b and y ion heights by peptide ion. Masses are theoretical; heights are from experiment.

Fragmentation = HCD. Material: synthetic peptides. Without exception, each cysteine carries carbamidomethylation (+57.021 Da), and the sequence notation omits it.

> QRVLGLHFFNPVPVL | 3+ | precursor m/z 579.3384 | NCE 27
132.102 6 y1
231.170 4 y2
328.223 58 y3
402.746 5 b7^2
476.280 7 b8^2
497.319 1 b4
549.814 6 b9^2
606.835 100 b10^2
655.362 40 b11^2
667.425 2 b6
704.896 54 b12^2
753.422 2 b13^2
802.957 5 b14^2
804.475 3 y14^2
804.484 3 b7
951.552 2 b8
1098.621 2 b9
1212.664 2 b10

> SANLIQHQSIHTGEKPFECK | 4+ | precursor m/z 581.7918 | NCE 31
147.113 17 y1
159.076 100 b2
273.119 66 b3
307.143 72 y2
340.657 34 y5^2
386.203 36 b4
411.529 7 y10^3
436.186 7 y3
548.261 31 y9^2
566.607 39 y14^3
583.254 19 y4
609.293 7 y15^3
616.790 32 y10^2
646.988 72 y16^3
673.332 14 y11^2
673.341 14 b18^3
680.307 94 y5
684.683 45 y17^3
716.848 23 y12^2
722.697 89 y18^3
726.685 12 b19^3
746.376 29 y19^3
780.877 42 y13^2
808.402 17 y6
849.407 75 y14^2
913.436 35 y15^2
969.978 33 y16^2
994.466 39 y8
1095.514 27 y9
1232.573 7 y10

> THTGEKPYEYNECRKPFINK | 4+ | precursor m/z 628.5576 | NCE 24
147.113 5 y1
239.114 55 b2
261.156 5 y2
261.158 5 y4^2
340.162 5 b3
376.190 3 b7^2
457.722 2 b8^2
522.243 2 b9^2
526.226 4 b5
531.797 14 y8^2
619.970 19 y14^3
631.956 2 b15^3
653.340 2 y10^2
654.321 7 b6
662.668 4 y15^3
713.330 3 b17^3
724.690 18 y17^3
734.872 5 y11^2
751.025 5 b18^3
758.372 100 y18^3
789.039 3 b19^3
799.393 4 y12^2
880.925 3 y13^2
929.451 8 y14^2

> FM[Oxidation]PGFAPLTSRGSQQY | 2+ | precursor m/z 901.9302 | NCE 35
182.081 2 y1
295.111 29 b2
310.140 2 y2
392.164 1 b3
449.185 5 b4
568.788 3 y10^2
596.254 2 b5
604.307 4 y11^2
667.291 2 b6
738.353 3 y6
747.364 1 b14^2
754.878 7 y14^2
811.393 1 b15^2
825.385 7 y7
926.433 10 y8
1039.517 6 y9
1136.569 100 y10
1207.607 27 y11
1354.675 8 y12
1411.696 9 y13
1508.749 42 y14

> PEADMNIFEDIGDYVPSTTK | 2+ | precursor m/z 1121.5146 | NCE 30
147.113 3 y1
227.103 13 b2
248.160 5 y2
298.140 8 b3
349.208 4 y3
413.167 22 b4
436.240 5 y4
533.293 100 y5
544.207 9 b5
632.361 9 y6
658.250 15 b6
771.334 20 b7
795.425 7 y7
910.452 4 y8
918.403 3 b8
967.473 15 y9
1080.557 9 y10
1162.472 5 b10
1195.584 8 y11
1324.627 10 y12
1471.695 25 y13
1584.779 5 y14
1698.822 3 y15

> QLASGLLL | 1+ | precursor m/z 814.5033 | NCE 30
242.150 26 b2
245.186 7 y2
313.187 33 b3
400.219 20 b4
457.241 29 b5
502.324 25 y5
570.325 96 b6
573.361 8 y6
683.409 100 b7
686.445 7 y7

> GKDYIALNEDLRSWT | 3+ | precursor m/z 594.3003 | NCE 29
120.066 59 y1
186.124 23 b2
289.153 1 b5^2
301.151 21 b3
306.145 6 y2
324.671 3 b6^2
381.213 3 b7^2
389.198 1 y6^2
393.177 6 y3
438.235 2 b8^2
453.719 1 y7^2
464.214 26 b4
502.756 6 b9^2
510.741 7 y8^2
549.278 51 y4
560.269 3 b10^2
567.283 3 y9^2
577.298 43 b5
602.801 2 y10^2
648.335 100 b6
659.344 2 y11^2
662.362 64 y5
694.862 10 b12^2
738.378 13 b13^2
761.419 34 b7
777.389 77 y6
831.418 6 b14^2
875.462 9 b8
906.432 44 y7
1020.474 45 y8
1119.532 5 b10
1133.559 3 y9
1204.596 2 y10

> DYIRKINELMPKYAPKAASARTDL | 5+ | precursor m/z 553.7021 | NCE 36
132.102 37 y1
247.129 3 y2
279.098 34 b2
331.677 6 y6^2
338.692 1 b5^2
344.854 1 b8^3
348.177 1 y3
367.196 7 y7^2
392.182 4 b3
395.235 14 b6^2
421.895 1 y12^3
452.256 6 b7^2
466.762 18 y9^2
496.944 18 y14^3
501.278 4 b12^3
504.278 36 y4
515.288 98 y10^2
516.777 28 b8^2
540.624 5 y15^3
548.283 11 b4
550.807 34 y11^2
555.632 7 b13^3
573.319 35 b9^2
575.315 33 y5
578.319 6 y16^3
579.312 22 b14^3
611.662 8 b15^3
621.333 5 y17^3
632.338 41 y12^2
638.840 20 b10^2
654.361 11 b16^3
659.347 17 y18^3
662.347 100 y6
676.378 17 b5
678.040 3 b17^3
687.366 8 b11^2
696.386 13 y13^2
733.384 70 y7
744.912 32 y14^2
751.413 6 b12^2
789.462 5 b6
804.421 53 y8
806.442 4 b21^3
810.432 6 y15^2
832.945 4 b13^2
866.974 3 y16^2
868.464 13 b14^2
903.505 3 b7
932.516 7 y9
1029.569 12 y10
1032.547 3 b8
1100.606 4 y11
1145.631 3 b9

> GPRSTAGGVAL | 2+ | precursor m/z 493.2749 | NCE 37
132.102 37 y1
203.139 36 y2
311.183 3 b3
314.164 1 b7^2
342.675 4 b8^2
392.209 1 b9^2
499.262 2 b5
570.299 5 b6
627.321 7 b7
684.342 100 b8
783.411 46 b9
854.448 14 b10

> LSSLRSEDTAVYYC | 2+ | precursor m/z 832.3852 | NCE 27
179.048 75 y1
201.123 1 b2
342.112 100 y2
444.725 1 b8^2
495.249 2 b9^2
505.175 33 y3
530.767 12 b10^2
557.341 2 b5
580.301 12 b11^2
604.244 3 y4
644.373 1 b6
661.833 5 b12^2
675.281 1 y5
743.365 1 b13^2
773.415 2 b7
888.442 7 b8
989.490 3 b9
1060.527 19 b10
1159.595 65 b11
1263.531 1 y10
1322.659 48 b12
1376.615 1 y11
1463.647 1 y12
1485.722 10 b13

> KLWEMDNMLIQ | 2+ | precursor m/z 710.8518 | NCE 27
147.076 100 y1
260.160 54 y2
581.275 11 b9^2
917.419 15 b7
1048.459 51 b8
1161.543 100 b9
1274.627 54 b10

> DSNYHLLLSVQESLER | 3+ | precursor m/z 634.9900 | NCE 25
175.119 12 y1
203.066 3 b2
304.162 13 y2
381.193 19 y6^2
417.246 10 y3
422.203 6 b7^2
430.727 10 y7^2
474.243 6 y8^2
478.745 7 b8^2
504.278 47 y4
522.261 13 b9^2
530.785 3 y9^2
571.796 3 b10^2
587.327 2 y10^2
617.231 5 b5
633.320 84 y5
635.825 4 b11^2
700.346 6 b12^2
730.315 13 b6
761.379 100 y6
843.400 34 b7
850.952 4 y14^2
860.447 9 y7
947.479 19 y8
956.484 33 b8
1043.516 30 b9
1060.563 6 y9
1142.584 5 b10